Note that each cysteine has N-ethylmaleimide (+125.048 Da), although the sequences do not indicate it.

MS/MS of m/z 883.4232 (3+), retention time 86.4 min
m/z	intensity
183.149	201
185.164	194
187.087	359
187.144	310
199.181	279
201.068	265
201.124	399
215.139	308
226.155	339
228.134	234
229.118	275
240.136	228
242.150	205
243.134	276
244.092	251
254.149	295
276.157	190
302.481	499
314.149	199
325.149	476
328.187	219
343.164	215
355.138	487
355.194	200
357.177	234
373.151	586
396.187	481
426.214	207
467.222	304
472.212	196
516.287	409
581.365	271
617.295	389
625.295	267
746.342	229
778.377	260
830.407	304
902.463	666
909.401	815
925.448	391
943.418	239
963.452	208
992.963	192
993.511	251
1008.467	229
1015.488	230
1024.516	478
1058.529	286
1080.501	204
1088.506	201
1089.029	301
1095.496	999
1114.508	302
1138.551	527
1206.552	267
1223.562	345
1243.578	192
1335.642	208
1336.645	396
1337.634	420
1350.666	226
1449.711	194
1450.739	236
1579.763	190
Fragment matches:
1095.50,y8
909.40,y6
902.46,y14(2+)
373.15,b3
1138.55,y18(2+)
355.14,b3-18
1024.52,y16(2+)
1336.65,y10
617.30,y4
1223.56,y9
1089.03,y17(2+)
581.37,internal-PKEIL
1206.55,y9-17
1015.49,y16-18(2+)
1008.47,y7
746.34,y5
1080.50,y17-17(2+)
472.21,b4
1449.71,y11
276.16,y2
Putative peptide: EGWVEQ[+0.9840]DPKEILQSVYECIEK
Confidence: 0.80
Other possibilities: EGWVEQDPKEILQSVYECIEK as its M+1 isotope [0.15]

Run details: In terms of species, the sample is from Rattus norvegicus. Conditions of this sample: material: cardiac mitochondria; treatment: ex vivo ischemia-reperfusion; medium: hyperglycemic Krebs-Henseleit buffer. Digestion: trypsin. The instrument used was Q Exactive HF.